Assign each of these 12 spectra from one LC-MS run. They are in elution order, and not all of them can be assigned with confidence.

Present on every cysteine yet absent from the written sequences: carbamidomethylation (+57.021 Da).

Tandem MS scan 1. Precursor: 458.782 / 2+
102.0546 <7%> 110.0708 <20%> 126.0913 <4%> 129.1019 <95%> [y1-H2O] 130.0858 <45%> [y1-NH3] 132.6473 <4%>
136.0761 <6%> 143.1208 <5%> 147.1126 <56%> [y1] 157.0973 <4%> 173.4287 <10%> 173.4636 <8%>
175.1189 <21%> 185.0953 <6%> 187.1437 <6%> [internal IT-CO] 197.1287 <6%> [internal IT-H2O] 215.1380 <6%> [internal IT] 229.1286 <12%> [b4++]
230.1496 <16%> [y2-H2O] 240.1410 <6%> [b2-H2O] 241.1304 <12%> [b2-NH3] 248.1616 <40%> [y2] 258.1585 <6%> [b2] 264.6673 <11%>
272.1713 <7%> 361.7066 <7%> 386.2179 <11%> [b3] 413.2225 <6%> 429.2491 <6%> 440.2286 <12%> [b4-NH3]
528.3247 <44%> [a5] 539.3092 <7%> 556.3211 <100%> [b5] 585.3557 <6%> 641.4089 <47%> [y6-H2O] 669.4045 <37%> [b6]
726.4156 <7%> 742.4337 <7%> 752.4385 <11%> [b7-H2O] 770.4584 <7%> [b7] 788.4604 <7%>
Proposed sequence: TRQAVITK, probable
Mods: none
Chemical formula: C39H73N13O12
Monoisotopic mass: 915.5502 Da
Intensity explained: 77%
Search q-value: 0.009

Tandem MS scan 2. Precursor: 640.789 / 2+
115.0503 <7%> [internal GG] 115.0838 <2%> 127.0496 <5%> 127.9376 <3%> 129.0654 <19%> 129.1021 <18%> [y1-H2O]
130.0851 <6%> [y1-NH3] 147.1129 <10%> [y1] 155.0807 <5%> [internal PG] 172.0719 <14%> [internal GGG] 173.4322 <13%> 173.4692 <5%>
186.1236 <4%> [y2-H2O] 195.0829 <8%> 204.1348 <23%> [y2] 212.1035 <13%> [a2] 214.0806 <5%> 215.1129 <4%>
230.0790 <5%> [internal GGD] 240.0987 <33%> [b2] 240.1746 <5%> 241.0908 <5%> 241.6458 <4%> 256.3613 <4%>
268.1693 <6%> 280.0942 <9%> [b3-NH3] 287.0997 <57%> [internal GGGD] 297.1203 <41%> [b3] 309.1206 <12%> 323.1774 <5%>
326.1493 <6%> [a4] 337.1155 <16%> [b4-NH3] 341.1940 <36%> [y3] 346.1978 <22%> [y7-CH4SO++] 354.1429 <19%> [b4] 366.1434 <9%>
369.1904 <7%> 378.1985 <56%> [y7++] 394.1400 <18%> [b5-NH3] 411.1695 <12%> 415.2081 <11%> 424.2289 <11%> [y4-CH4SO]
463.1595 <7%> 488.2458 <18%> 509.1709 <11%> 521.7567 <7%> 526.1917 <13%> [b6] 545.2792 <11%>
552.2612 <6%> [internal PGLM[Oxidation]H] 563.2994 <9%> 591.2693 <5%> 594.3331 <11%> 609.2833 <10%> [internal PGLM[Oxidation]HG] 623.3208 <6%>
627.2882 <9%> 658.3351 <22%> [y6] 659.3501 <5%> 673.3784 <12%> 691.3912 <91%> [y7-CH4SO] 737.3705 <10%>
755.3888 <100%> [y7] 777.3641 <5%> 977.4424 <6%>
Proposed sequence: [Gln->pyro-Glu]-QQGGGDPGLM[Oxidation]HGK, confident
Mods: cyclisation to pyroglutamate on the N-terminus and oxidation on M10
Chemical formula: C52H81N17O19S
Monoisotopic mass: 1279.5615 Da
Intensity explained: 71%
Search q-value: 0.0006

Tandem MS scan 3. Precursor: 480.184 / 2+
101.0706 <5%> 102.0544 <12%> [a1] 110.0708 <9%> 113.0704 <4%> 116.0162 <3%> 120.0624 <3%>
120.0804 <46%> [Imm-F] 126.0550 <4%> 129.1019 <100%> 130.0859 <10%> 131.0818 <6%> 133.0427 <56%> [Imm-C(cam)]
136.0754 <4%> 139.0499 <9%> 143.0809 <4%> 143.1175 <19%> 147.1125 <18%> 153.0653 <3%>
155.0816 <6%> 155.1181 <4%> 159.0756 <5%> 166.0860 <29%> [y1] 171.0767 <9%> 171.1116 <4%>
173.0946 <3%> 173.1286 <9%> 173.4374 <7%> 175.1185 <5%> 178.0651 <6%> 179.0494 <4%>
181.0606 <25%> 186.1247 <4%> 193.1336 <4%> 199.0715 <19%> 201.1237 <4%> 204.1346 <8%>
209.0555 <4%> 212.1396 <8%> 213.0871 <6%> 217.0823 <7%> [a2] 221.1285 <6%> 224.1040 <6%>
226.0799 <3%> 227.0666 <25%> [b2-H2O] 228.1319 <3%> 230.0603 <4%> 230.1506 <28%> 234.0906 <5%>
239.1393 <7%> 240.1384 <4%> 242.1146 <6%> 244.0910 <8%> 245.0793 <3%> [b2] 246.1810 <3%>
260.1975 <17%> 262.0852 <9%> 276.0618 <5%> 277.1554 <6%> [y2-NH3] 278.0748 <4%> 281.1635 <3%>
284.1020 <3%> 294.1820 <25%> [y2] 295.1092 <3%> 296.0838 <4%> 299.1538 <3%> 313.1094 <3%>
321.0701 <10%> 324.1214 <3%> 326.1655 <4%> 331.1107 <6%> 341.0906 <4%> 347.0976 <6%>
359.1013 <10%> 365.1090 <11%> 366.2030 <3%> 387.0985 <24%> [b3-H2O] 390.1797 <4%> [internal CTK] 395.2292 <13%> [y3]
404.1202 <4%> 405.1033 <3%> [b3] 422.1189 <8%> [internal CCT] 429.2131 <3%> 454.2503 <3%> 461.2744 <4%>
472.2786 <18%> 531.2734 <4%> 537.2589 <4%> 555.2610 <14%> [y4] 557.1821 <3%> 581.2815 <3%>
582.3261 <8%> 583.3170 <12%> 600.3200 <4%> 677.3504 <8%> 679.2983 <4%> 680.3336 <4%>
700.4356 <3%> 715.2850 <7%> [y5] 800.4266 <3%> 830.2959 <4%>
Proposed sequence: EDCCTKF, possible

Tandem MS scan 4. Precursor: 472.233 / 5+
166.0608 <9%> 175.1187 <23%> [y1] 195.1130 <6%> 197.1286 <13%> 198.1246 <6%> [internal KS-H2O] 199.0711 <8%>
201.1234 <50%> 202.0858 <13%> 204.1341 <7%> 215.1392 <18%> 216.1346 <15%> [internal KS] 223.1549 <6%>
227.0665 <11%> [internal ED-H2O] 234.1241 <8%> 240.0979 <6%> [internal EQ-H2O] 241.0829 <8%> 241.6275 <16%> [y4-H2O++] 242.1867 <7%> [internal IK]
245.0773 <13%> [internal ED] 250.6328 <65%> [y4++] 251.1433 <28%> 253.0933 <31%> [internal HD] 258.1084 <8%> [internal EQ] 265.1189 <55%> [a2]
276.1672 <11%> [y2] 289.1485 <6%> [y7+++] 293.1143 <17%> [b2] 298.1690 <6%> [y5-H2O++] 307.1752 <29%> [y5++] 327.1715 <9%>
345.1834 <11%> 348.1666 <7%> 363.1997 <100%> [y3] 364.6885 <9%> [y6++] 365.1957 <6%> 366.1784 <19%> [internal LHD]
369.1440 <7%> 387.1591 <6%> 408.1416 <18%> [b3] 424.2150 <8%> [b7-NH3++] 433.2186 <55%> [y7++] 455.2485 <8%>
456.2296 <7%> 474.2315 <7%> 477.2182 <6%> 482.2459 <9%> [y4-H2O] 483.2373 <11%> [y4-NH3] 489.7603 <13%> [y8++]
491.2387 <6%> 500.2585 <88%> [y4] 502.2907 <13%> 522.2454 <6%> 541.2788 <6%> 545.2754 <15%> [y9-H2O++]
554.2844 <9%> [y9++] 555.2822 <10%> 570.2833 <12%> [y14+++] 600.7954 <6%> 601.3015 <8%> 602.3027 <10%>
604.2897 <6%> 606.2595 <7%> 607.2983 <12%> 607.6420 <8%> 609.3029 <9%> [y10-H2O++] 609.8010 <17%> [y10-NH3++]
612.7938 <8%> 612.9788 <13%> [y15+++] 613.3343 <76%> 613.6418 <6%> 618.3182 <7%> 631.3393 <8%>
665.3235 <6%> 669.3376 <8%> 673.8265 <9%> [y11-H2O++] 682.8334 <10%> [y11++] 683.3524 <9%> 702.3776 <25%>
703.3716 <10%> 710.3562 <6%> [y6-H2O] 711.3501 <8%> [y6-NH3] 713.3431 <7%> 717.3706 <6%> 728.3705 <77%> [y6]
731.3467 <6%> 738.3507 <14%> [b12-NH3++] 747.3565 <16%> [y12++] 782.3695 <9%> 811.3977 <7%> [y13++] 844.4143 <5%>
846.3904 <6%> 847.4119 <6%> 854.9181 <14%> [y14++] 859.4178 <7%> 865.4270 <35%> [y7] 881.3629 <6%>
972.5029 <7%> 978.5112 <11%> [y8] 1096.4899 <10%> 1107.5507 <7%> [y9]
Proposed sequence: YEDIKSKEEQELHDIHSTR, confident
Mods: none
Chemical formula: C100H157N29O37
Monoisotopic mass: 2356.1295 Da
Intensity explained: 62%
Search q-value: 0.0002

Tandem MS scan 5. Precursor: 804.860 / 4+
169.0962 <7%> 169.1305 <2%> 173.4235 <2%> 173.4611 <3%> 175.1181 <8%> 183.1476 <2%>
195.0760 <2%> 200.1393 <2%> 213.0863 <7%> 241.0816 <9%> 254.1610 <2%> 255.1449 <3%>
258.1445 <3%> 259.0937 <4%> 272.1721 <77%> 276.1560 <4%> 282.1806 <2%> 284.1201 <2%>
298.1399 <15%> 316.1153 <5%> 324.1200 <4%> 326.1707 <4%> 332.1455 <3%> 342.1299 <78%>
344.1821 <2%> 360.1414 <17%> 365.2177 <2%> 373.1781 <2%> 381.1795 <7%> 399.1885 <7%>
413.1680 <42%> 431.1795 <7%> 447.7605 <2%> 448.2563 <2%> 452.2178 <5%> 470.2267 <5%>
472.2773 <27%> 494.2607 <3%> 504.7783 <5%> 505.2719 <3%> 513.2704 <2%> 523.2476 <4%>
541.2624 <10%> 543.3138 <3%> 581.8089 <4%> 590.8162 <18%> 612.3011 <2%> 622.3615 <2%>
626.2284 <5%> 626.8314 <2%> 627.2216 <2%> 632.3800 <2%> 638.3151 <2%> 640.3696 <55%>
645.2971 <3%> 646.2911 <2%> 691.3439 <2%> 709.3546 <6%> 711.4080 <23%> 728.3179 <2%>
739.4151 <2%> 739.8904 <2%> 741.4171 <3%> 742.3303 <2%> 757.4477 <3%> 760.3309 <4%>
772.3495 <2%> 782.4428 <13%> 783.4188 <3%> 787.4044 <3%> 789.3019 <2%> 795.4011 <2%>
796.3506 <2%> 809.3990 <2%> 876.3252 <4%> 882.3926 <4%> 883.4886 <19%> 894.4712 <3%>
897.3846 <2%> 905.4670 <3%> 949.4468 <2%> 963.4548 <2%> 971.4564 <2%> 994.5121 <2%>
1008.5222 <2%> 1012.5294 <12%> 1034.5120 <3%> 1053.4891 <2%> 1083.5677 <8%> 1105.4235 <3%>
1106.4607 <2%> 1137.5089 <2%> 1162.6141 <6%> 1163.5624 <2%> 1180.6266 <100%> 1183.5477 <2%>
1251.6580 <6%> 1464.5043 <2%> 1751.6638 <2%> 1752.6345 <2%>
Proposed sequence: unknown

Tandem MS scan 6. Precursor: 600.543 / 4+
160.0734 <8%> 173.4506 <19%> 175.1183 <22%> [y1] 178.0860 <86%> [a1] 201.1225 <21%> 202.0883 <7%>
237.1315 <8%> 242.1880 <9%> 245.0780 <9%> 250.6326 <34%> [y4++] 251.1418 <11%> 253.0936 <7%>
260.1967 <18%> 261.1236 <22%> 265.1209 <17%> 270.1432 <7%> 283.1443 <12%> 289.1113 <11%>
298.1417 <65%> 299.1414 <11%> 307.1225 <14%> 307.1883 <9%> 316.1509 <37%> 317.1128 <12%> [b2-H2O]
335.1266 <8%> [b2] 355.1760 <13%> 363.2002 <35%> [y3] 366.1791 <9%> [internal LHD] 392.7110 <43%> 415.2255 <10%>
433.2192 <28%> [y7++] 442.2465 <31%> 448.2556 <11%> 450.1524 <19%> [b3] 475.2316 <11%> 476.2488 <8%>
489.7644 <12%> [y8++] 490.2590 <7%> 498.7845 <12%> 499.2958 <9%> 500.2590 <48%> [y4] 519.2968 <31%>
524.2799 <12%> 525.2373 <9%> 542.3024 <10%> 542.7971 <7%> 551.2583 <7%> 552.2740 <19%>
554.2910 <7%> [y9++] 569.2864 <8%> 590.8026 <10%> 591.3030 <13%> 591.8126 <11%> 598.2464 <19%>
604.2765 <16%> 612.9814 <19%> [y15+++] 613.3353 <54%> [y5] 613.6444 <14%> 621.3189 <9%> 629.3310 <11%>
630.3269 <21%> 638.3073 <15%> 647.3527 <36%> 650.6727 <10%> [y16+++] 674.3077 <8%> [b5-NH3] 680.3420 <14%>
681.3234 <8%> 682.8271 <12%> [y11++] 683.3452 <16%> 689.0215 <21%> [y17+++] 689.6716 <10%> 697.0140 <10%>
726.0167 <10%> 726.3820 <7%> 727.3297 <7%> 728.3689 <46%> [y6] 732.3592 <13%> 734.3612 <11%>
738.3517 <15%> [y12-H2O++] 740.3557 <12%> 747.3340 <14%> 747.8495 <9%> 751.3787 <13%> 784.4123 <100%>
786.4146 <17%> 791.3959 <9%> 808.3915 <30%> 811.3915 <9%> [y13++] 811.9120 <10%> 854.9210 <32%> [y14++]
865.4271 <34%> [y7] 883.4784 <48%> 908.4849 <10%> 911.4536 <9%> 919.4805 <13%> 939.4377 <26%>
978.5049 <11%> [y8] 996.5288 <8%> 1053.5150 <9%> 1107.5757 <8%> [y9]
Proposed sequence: [Acetyl]-YEDIKSKEEQELHDIHSTR, confident
Mods: acetylation on the N-terminus
Chemical formula: C102H159N29O38
Monoisotopic mass: 2398.1401 Da
Intensity explained: 33%

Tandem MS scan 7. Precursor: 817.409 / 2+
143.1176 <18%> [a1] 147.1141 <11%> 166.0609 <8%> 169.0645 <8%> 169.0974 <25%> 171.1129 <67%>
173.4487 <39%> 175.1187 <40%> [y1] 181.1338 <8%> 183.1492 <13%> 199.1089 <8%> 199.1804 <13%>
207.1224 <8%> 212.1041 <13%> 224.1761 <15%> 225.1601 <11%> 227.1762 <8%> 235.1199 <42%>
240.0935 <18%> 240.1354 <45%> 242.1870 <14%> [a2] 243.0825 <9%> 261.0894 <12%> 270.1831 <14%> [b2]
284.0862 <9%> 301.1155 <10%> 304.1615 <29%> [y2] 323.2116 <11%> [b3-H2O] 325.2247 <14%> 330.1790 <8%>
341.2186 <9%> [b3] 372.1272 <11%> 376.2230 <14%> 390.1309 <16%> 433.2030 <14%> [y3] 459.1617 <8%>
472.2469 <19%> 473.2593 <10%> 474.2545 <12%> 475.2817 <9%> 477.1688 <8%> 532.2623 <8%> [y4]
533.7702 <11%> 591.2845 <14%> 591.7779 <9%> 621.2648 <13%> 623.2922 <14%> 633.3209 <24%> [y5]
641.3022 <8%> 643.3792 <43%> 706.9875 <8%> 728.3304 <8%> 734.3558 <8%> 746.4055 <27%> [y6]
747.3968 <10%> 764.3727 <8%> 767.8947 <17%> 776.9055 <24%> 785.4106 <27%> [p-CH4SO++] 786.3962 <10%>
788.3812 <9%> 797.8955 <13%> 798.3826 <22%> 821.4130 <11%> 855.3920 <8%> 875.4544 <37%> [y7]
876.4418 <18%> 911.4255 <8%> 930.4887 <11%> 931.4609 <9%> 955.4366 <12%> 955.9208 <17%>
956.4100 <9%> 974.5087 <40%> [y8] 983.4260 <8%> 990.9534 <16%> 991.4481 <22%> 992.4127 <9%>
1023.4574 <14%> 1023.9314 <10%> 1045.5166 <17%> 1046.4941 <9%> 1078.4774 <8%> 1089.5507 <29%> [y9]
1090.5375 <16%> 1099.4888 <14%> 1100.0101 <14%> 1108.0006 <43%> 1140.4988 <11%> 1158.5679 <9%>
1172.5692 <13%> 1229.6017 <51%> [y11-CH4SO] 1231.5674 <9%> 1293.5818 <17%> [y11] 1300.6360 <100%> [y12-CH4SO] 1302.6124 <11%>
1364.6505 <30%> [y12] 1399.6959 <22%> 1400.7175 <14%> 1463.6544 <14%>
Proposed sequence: K[Acetyl]VAGM[Oxidation]DVELTVEER, likely / [Acetyl]-KVAGM[Oxidation]DVELTVEER, unlikely

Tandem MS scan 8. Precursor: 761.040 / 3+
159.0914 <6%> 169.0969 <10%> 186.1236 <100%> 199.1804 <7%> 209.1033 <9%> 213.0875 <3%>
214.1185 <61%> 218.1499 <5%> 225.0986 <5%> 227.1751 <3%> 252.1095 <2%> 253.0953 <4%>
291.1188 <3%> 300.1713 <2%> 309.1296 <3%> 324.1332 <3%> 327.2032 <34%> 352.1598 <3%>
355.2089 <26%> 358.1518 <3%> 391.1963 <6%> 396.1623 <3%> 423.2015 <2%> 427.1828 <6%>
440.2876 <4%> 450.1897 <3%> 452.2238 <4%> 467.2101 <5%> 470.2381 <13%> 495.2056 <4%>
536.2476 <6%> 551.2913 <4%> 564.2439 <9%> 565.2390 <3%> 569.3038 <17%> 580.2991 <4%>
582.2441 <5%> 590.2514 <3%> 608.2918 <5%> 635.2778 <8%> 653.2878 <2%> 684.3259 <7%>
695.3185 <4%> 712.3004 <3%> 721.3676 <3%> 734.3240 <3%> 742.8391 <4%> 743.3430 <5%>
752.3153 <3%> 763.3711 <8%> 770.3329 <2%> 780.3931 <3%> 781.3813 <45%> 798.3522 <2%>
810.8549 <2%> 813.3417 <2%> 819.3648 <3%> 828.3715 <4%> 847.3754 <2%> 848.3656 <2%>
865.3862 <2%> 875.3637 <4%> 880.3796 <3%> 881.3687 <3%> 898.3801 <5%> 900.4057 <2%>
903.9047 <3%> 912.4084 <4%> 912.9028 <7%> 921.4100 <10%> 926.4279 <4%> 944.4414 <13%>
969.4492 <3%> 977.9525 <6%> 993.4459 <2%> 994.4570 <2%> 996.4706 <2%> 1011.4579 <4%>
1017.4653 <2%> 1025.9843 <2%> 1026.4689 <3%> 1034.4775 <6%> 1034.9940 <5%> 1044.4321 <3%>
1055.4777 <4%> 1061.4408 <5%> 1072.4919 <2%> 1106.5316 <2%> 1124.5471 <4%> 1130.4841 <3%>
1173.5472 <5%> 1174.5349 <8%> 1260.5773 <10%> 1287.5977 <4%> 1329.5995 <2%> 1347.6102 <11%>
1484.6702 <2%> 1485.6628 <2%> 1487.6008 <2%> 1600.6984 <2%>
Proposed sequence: no confident match

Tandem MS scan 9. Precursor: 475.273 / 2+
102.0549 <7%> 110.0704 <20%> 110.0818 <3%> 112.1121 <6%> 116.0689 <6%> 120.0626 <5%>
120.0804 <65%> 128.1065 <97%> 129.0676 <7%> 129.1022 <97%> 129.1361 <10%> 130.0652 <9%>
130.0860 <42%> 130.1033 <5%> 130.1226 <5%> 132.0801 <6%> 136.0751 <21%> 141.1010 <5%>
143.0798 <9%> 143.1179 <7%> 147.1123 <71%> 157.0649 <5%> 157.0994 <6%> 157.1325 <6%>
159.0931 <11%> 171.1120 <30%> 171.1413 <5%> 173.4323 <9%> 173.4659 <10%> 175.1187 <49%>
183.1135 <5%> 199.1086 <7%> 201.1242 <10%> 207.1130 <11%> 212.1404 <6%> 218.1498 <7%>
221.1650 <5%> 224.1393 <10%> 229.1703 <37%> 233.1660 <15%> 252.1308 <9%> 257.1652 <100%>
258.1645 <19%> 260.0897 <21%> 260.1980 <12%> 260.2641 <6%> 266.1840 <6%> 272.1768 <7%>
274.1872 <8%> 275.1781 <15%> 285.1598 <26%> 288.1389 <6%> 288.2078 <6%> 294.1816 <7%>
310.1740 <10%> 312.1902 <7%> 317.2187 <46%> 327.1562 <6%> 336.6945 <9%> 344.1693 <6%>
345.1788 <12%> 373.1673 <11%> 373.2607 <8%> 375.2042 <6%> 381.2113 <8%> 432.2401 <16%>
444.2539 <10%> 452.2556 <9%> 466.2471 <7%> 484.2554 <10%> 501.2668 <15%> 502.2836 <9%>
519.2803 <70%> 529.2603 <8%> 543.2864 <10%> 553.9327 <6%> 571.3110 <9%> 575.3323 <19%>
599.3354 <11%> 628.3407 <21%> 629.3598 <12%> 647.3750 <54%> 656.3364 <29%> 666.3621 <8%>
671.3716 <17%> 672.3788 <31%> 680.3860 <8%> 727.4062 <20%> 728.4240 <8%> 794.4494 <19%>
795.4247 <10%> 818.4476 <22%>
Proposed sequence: no reliable match

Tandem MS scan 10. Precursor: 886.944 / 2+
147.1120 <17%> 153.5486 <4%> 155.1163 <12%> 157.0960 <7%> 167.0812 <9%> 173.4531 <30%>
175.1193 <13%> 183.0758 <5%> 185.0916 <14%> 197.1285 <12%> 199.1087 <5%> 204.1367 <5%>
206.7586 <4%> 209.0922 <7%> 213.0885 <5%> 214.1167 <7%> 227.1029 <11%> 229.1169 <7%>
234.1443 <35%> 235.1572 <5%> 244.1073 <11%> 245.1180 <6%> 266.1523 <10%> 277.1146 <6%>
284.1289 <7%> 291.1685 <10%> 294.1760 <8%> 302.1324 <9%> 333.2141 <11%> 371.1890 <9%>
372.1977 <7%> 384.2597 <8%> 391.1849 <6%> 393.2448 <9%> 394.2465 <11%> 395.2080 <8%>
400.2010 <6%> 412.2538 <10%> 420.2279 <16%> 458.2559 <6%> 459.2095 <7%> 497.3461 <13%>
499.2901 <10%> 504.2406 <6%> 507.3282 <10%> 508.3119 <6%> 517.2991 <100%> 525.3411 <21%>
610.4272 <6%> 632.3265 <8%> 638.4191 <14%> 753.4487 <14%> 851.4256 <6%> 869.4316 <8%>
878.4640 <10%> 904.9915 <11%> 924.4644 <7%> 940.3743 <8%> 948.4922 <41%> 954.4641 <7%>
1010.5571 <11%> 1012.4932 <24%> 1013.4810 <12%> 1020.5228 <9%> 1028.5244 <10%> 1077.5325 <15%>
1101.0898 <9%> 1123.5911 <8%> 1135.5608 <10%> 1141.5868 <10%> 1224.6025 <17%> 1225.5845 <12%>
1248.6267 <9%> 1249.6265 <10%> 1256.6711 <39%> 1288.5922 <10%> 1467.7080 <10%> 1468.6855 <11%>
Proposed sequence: not identified

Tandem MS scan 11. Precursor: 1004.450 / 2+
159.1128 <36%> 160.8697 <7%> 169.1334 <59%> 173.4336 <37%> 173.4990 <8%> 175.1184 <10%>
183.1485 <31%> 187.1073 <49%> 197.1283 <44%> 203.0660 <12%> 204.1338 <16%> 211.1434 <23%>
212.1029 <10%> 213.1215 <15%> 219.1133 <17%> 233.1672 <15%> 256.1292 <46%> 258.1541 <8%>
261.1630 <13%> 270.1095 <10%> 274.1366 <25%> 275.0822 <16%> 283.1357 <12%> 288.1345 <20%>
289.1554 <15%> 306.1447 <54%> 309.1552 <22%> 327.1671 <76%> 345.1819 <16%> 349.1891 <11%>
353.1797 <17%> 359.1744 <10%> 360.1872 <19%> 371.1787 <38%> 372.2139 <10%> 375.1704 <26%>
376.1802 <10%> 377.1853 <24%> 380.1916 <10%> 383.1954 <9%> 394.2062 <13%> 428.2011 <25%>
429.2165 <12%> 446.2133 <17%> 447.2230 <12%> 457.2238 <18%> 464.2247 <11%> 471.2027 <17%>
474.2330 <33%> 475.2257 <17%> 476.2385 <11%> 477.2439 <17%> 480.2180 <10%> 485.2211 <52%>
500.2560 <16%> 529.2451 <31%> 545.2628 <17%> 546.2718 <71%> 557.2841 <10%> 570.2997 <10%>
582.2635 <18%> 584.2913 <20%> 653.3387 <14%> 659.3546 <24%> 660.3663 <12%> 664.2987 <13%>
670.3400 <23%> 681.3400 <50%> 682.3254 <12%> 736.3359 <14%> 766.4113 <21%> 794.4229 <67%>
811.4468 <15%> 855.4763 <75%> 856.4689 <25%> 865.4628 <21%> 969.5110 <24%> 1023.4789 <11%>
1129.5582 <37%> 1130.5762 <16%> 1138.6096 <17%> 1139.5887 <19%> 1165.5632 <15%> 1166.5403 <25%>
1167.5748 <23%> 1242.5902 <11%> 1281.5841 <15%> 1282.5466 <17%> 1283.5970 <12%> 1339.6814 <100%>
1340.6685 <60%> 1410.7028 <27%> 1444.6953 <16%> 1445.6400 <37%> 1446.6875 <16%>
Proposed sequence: unidentified

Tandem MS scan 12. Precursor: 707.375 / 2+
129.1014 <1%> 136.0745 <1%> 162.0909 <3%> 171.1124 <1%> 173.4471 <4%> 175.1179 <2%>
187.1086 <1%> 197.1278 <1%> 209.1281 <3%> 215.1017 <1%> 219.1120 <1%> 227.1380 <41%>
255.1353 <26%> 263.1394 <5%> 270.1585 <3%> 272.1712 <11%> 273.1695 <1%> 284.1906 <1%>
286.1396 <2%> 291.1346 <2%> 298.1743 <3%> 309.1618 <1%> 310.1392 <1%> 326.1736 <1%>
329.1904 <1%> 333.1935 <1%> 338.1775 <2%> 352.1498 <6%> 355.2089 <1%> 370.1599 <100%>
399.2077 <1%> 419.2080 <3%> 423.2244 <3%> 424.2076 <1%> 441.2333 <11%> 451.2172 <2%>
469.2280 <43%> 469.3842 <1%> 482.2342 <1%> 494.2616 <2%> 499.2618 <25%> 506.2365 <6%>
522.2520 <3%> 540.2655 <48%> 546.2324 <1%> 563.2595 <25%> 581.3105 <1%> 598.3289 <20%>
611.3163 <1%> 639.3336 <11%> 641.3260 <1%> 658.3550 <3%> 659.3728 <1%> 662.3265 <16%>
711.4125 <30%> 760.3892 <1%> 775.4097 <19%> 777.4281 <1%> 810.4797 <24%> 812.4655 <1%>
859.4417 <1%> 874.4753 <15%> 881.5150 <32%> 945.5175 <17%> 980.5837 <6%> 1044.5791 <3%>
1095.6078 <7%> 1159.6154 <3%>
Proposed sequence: not identified

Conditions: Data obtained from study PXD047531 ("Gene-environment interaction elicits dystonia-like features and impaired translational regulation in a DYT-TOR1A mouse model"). The sample originates from Mus musculus. Tissue lysed in RIPA buffer, acetone precipitated, reduced and alkylated, separated by SDS-PAGE, each lane cut into 15 slices and digested in-gel with trypsin; nanoLC-MS/MS on Orbitrap Fusion, 30 min C18 gradient, HCD, data-dependent label-free acquisition. Recorded for this sample: material: cerebral cortex; treatment: naive (no nerve injury); fraction: 5. Enzymatic digestion was performed using trypsin. Instrument: Orbitrap Fusion (fragmentation by HCD).